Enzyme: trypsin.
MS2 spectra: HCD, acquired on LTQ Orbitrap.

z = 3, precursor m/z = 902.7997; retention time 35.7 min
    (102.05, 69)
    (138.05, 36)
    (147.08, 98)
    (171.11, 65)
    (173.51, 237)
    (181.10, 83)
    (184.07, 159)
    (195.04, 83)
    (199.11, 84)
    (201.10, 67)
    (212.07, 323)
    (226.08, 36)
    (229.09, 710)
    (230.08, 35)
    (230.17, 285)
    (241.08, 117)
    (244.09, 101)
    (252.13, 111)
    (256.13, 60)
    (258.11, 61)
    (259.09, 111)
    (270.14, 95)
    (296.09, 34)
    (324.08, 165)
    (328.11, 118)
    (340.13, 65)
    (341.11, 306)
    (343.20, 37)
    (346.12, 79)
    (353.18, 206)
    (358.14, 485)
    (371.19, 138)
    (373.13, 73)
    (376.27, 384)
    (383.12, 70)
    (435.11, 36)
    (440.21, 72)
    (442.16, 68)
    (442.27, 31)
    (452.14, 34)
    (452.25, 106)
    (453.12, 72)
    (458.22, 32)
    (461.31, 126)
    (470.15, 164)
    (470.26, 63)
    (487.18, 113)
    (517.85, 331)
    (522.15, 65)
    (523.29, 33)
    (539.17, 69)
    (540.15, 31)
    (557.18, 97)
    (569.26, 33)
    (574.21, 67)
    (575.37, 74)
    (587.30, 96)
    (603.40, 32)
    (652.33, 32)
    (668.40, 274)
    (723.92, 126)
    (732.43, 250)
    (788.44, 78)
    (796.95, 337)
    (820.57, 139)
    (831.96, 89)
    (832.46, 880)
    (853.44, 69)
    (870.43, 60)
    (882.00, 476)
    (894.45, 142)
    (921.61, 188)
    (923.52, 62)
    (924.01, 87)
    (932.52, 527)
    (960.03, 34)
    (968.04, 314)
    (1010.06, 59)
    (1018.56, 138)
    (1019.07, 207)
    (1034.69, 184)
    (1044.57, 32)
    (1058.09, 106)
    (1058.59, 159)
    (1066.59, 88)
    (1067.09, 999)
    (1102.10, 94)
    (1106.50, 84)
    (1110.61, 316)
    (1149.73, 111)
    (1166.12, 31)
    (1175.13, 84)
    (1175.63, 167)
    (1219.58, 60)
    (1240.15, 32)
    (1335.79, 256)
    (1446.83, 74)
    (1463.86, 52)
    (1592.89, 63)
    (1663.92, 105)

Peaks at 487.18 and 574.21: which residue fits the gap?
The gap amounts to 87.03; the matching residue is serine (S) at residue mass 87.03.

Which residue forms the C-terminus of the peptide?
Lysine, K.

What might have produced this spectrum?
#1 NNEESPTATVAEQGEDITSK(+229.16)K(+229.16) (0.99)

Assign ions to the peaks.
102.05 [immonium E], 171.11 [int VA], 181.10 [int PT-H2O], 199.11 [int PT], 201.10 [a2], 212.07 [b2-NH3], 226.08 [int NE-H2O], 229.09 [b2], 230.17 [whole tag], 241.08 [int EE-H2O], 244.09 [int NE], 252.13 [int PTA-H2O], 258.11 [int EQ], 259.09 [int EE], 270.14 [int PTA], 328.11 [int EES-H2O], 340.13 [b3-H2O], 341.11 [b3-NH3], 343.20 [int ATVA], 346.12 [int EES], 358.14 [b3], 371.19 [int PTAT], 373.13 [int NEE], 376.27 [y1], 461.31 [y4 2+], 470.15 [b4-NH3], 470.26 [int PTATV], 487.18 [b4], 517.85 [y5 2+], 557.18 [b5-NH3], 574.21 [b5], 575.37 [y6 2+], 668.40 [y8 2+], 732.43 [y9 2+], 796.95 [y10 2+], 820.57 [y3], 832.46 [y11 2+], 882.00 [y12 2+], 921.61 [y4], 923.52 [y13-H2O 2+], 924.01 [y13-NH3 2+], 932.52 [y13 2+], 968.04 [y14 2+], 1010.06 [y15-NH3 2+], 1018.56 [y15 2+], 1019.07 [y15 2+ iso1], 1034.69 [y5], 1058.09 [y16-H2O 2+], 1058.59 [y16-H2O 2+ iso1], 1067.09 [y16 2+], 1102.10 [y17-NH3 2+], 1110.61 [y17 2+], 1149.73 [y6], 1166.12 [y18-H2O 2+], 1175.13 [y18 2+], 1175.63 [y18 2+ iso1], 1335.79 [y8], 1446.83 [y9-NH3], 1592.89 [y10], 1663.92 [y11]

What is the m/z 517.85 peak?
m/z 517.85 is due to y5 2+, that is, the last 5 residues (ITSKK), charge 2+.

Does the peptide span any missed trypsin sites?
1, located after K20.

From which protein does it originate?
Peptidyl-prolyl cis-trans isomerase FKBP5 (FKBP5, Q13451), residues 9 to 29.

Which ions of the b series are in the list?
b2, b3, b4 and b5.